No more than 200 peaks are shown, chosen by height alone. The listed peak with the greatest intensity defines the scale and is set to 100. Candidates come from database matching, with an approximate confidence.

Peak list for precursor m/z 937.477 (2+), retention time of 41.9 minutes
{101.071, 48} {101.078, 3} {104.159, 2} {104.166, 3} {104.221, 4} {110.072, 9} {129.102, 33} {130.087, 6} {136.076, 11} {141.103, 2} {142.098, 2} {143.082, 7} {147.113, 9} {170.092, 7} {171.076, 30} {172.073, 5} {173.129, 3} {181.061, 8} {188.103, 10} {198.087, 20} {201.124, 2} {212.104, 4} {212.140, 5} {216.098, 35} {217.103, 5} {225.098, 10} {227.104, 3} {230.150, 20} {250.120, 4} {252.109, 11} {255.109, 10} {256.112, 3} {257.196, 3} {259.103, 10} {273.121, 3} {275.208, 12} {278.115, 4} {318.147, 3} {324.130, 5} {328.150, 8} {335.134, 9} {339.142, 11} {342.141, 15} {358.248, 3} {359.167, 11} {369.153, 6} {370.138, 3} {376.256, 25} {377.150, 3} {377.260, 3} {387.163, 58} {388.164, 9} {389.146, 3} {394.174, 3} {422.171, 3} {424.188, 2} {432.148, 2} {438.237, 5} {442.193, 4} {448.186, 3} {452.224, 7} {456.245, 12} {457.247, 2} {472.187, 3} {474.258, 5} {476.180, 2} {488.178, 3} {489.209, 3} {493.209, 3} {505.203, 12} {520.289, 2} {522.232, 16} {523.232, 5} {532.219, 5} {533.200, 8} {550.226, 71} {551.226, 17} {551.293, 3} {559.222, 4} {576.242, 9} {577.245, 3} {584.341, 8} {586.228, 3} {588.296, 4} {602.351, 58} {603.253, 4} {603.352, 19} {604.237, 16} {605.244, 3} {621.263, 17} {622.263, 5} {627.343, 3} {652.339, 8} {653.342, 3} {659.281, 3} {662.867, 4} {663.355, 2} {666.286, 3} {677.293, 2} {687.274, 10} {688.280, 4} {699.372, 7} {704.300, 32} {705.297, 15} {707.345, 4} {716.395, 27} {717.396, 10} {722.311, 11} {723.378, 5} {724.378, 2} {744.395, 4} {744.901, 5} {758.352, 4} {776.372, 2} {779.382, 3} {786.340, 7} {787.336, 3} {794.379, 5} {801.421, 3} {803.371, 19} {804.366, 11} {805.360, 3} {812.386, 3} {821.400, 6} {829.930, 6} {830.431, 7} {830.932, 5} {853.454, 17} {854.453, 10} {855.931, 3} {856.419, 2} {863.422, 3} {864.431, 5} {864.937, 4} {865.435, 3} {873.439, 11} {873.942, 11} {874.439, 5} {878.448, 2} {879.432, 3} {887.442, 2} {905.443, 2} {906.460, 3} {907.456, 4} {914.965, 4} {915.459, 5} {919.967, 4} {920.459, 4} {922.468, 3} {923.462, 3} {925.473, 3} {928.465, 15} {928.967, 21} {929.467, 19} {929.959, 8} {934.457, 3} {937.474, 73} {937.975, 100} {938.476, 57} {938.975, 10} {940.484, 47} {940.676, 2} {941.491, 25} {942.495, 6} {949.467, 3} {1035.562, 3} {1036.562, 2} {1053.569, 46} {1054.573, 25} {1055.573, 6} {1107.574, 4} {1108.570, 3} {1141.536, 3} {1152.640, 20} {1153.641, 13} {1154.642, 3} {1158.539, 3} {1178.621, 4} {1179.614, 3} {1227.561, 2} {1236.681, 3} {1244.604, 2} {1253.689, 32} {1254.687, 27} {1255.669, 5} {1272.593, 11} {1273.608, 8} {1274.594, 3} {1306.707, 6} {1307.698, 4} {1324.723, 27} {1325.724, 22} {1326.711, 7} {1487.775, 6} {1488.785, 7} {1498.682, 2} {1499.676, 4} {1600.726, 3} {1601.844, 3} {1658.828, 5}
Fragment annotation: a1 (101.071), H immonium (110.072), y1-H2O (129.102), y1-NH3 (130.087), Y immonium (136.076), y1 (147.113), internal GN (172.073), internal TV-CO (173.129), a2 (188.103), b2-H2O (198.087), internal TV (201.124), internal NP (212.104), internal TK-H2O (212.140), b2 (216.098), b2 isotope (217.103), internal SH (225.098), internal PE (227.104), internal TK (230.150), internal NY-CO (250.120), internal HN (252.109), b3-H2O (255.109), b3-H2O isotope (256.112), y2-H2O (257.196), internal SGN (259.103), b3 (273.121), y2 (275.208), internal NY (278.115), internal PET (328.150), internal GNY (335.134), internal SHN (339.142), y3-H2O (358.248), a4 (359.167), b4-H2O (369.153), b4-NH3 (370.138), y3 (376.256), y3 isotope (377.260), b4 (387.163), b4 isotope (388.164), internal NPET (442.193), internal ISHN (452.224), internal PETK (456.245), internal PETK isotope (457.247), a5 (522.232), a5 isotope (523.232), b5-H2O (532.219), b5-NH3 (533.200), b5 (550.226), b5 isotope (551.226), y5-H2O (584.341), y5 (602.351), b6-H2O (603.253), y5 isotope (603.352), b6-NH3 (604.237), b6-NH3 isotope (605.244), b6 (621.263), b6 isotope (622.263), y11^2 (627.343), y12^2 (662.867), y6-NH3 (699.372), b7-H2O (704.300), y6 (716.395), y6 isotope (717.396), b7 (722.311), y13^2 (744.395), y13^2 isotope (744.901), y14^2 (801.421), b8-H2O (803.371), y15^2 (829.930), y15^2 isotope (830.431), y15^2 2nd isotope (830.932), y7 (853.454), y7 isotope (854.453), y16^2 (873.439), y16^2 isotope (873.942), y16^2 2nd isotope (874.439), y8-H2O (922.468), y8-NH3 (923.462), prec-H2O^2 (928.465), prec-NH3^2 (928.967), prec-NH3^2 isotope (929.467), b9 (934.457), prec^2 (937.474), prec^2 isotope (937.975), prec^2 2nd isotope (938.476), prec^2 3rd isotope (938.975), y8 (940.484), y8 isotope (941.491), y8 2nd isotope (942.495), y9-H2O (1035.562), y9-H2O isotope (1036.562), y9 (1053.569), y9 isotope (1054.573), y9 2nd isotope (1055.573), b11-NH3 (1141.536), y10 (1152.640), y10 isotope (1153.641), y10 2nd isotope (1154.642), a12 (1244.604), y11 (1253.689), y11 isotope (1254.687), b12 (1272.593), b12 isotope (1273.608), y12-H2O (1306.707), y12 (1324.723), y12 isotope (1325.724), y13 (1487.775), y13 isotope (1488.785), b14 (1498.682), b14 isotope (1499.676), y14 (1601.844)
Best hit: (cam)-ASGNYATVISHNPETKK 80%
Measured neutral mass: 1872.939 Da

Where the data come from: Organisms in this study: Escherichia coli and Homo sapiens. The study presents Orthogonal Organic Phase Separation (OOPS), a method that enriches RNA-binding proteins from the interface of an acid guanidinium-phenol-chloroform extraction, for proteomics. It is applied to human cell lines and E. coli, including UV-crosslinked versus non-crosslinked samples and a cell-cycle arrest model. Sample details: strain: HEK-293; material: cells; method: Q Exactive, data-dependent HCD, unlabeled. Protein cleavage by trypsin. MS/MS fragmentation: HCD.